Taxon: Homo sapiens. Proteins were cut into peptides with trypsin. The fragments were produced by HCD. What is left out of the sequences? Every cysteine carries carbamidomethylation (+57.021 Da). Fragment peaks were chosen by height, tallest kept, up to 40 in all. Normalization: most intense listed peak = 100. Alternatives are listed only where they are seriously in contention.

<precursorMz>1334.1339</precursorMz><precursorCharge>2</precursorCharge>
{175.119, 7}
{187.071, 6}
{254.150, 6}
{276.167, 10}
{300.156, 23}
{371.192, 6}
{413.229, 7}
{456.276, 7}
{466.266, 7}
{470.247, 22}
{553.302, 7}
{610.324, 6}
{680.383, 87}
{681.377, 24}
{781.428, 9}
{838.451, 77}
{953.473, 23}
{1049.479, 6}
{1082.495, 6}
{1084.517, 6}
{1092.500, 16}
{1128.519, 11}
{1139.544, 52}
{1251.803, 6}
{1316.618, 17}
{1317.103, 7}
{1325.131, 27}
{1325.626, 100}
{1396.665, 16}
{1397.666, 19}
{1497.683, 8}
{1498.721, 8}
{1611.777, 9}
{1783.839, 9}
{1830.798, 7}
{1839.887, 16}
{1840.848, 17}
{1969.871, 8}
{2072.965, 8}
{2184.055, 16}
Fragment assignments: y1 = 175.119 | b2 = 187.071 | y2 = 276.167 | b3 = 300.156 | y3 = 413.229 | b5-H2O = 466.266 | y4 = 470.247 | b6-H2O = 553.302 | b7-H2O = 610.324 | y6 = 680.383 | y7 = 781.428 | y8 = 838.451 | y9 = 953.473 | y22++ = 1092.500 | y11 = 1139.544 | parent-H2O++ = 1325.131 | y12 = 1325.626 | y13 = 1396.665 | y13 isotope = 1397.666 | b21-H2O = 1969.871
Possible sequences:
  EGLLASGAEGGDLTAWGEDGTPLGHTR, probability 0.98
Mods: none | Elemental formula: C113H175N33O42 | Calculated monoisotopic mass: 2666.2572 Da | Error: -1.5 ppm | Matched intensity: 72% | Cleavages seen: 14 of 26 | Order not shown by the fragments: E1-G2, L4-A5, S6-T14, G17-E18, P22-L23